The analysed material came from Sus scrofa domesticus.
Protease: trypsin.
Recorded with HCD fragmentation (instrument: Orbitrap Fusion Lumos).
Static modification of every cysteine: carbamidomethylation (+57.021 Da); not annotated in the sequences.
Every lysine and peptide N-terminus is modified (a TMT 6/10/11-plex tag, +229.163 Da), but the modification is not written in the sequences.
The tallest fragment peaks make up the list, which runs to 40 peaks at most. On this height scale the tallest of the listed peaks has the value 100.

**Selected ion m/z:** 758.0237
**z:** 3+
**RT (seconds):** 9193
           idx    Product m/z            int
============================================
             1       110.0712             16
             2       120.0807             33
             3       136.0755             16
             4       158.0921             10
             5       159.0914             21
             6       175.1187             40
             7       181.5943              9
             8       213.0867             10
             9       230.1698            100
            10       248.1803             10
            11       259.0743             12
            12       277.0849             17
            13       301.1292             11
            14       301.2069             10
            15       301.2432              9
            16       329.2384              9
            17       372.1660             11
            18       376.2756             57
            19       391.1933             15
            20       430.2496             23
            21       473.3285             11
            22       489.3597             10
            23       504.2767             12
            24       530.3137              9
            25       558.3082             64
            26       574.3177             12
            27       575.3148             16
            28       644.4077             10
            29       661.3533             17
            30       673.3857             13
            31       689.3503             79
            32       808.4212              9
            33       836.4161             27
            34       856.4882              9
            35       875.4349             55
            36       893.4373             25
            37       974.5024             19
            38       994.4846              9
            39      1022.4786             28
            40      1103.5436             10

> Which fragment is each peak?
{"175.1187": "y1 +R", "391.1933": "y3 +SE", "504.2767": "y4 +I", "575.3148": "y5 +A", "875.4349": "y7 +WN", "974.5024": "y8 +V", "1103.5436": "y9 +E", "301.2069": "b1 +A", "430.2496": "b2 +E", "558.3082": "b3 +Q", "689.3503": "b4 +M", "836.4161": "b5 +F", "893.4373": "b6 +G", "1022.4786": "b7 +E", "158.0921": "y1-NH3", "530.3137": "a3", "661.3533": "a4", "808.4212": "a5", "994.4846": "a7", "259.0743": "int(EM[+15.9949]-H2O)", "277.0849": "int(EM[+15.9949])", "301.1292": "int(WN)", "372.1660": "int(WNA)", "120.0807": "imm F", "159.0914": "imm W", "230.1698": "cleaved tag"}

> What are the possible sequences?
AEQMFGEM[+15.9949]EVWNAISER
How sure: secure, 99%
Alternative assignments: none found

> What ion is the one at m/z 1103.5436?
You are looking at y9 at m/z 1103.5436, which corresponds to the last 9 residues (EVWNAISER), charge 1+.